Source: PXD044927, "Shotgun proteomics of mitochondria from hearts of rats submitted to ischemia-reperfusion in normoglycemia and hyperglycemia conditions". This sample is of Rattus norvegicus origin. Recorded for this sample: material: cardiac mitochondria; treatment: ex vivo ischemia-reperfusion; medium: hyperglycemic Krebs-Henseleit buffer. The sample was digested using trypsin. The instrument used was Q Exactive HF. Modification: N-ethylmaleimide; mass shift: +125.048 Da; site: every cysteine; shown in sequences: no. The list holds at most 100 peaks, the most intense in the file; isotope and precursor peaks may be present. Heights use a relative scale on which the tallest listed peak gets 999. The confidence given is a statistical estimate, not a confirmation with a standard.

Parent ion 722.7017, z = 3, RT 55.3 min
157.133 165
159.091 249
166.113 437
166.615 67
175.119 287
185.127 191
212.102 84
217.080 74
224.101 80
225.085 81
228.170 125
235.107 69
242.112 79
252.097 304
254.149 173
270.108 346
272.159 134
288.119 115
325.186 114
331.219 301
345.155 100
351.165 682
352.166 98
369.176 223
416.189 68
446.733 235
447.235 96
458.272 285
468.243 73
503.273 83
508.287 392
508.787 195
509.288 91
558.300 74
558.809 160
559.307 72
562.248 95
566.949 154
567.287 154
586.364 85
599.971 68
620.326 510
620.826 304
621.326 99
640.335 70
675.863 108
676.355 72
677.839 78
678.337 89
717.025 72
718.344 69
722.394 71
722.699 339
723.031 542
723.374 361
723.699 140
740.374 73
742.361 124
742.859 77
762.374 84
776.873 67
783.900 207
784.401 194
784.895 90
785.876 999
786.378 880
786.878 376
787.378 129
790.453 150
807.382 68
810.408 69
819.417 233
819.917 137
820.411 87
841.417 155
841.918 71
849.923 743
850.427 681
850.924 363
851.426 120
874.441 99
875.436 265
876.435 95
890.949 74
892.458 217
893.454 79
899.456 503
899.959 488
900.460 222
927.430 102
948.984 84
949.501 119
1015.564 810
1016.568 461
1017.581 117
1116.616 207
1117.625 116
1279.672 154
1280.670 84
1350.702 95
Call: LASAWASEAYTPQGFKPVSR, probability 0.99
Modified residues: none; Molecular formula: C99H148N26O29; Theoretical neutral mass: 2165.0906 Da; Mass error: -3.4 ppm; Matched intensity: 36%; Bonds covered: 13 of 19; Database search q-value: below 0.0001; Measured neutral mass: 2165.083 Da; Residues the ladder does not order: L1-A2, A4-W5, P12-Q13, G14-F15, P17-S19
Interpreted peaks:
157.13: a2
159.09: W immonium
175.12: y1
185.13: b2
254.15: b3-H2O
270.11: internal-ASE-H2O
272.16: b3
288.12: internal-ASE
325.19: b4-H2O
345.16: internal-SAW
416.19: internal-ASAW
458.27: y4
508.29: y9++
508.79: y9++ iso1
509.29: y9++ iso2
558.30: internal-PQGFK
558.81: y10++
559.31: y10++ iso1
586.36: y5
640.34: y11++
675.86: y12++
722.70: parent+++
723.03: parent+++ iso1
740.37: y13++
783.90: y14++
784.40: y14++ iso1
790.45: y7
810.41: y15-H2O++
819.42: y15++
819.92: y15++ iso1
1015.56: y9
1016.57: y9 iso1
1116.62: y10
1117.63: y10 iso1
1279.67: y11
1280.67: y11 iso1
1350.70: y12